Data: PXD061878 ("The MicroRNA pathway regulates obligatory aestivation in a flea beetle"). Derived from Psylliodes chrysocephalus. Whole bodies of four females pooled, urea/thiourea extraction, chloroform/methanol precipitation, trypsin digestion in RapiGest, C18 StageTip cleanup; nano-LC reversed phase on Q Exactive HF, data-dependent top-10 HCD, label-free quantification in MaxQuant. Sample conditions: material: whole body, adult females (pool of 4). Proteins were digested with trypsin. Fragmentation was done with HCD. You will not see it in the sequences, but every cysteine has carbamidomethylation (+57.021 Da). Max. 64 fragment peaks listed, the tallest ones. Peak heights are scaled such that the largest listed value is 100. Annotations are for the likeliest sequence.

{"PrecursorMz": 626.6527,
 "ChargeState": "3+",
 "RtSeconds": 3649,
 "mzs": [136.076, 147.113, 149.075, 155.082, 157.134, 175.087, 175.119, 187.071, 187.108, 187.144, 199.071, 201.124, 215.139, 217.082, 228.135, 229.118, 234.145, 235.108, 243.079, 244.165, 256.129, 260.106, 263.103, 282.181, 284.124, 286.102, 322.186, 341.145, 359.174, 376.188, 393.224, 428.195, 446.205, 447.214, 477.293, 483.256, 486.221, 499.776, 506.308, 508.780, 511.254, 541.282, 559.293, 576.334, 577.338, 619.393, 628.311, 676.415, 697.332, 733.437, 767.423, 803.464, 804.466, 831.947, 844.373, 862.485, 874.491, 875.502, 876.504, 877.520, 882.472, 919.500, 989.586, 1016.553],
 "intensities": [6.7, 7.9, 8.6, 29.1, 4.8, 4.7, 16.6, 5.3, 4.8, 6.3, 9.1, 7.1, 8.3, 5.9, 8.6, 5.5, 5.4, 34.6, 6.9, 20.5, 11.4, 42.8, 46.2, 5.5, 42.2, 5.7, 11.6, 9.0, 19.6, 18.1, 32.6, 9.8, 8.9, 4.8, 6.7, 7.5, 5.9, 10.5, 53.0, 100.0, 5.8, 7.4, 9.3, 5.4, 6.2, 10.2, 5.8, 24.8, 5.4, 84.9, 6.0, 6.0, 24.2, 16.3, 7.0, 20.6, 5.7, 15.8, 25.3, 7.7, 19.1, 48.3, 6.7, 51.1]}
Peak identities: 175.119 y1 +R; 322.186 y2 +F; 393.224 y3 +A; 506.308 y4 +I; 619.393 y5 +I; 676.415 y6 +G; 733.437 y7 +G; 862.485 y8 +E; 919.500 y9 +G; 1016.553 y10 +P; 508.780 y10^2+; 260.106 b2 +MQ; 359.174 b3 +V; 446.205 b4 +S; 559.293 b5 +L; 499.776 y10-18^2+; 243.079 b2-17; 428.195 b4-18; 541.282 b5-18; 628.311 b6-18; 155.082 internal PG; 187.071 internal GE; 187.108 internal VS; 199.071 internal SE-18; 201.124 internal SL; 217.082 internal SE; 228.135 internal QV; 284.124 internal EPG; 341.145 internal PGEG; 511.254 internal PGEGGI
Hits:
  MQVSLSSEPGEGGIIAFR (prob. 0.99)
Molecular formula: C81H132N22O27S; Calculated mass: 1876.9353 Da; Share of listed intensity explained: 65%; Backbone bonds with an ion: 14 of 17; Organism: Psylliodes chrysocephalus; Order not shown by the fragments: M1-Q2, S6-E8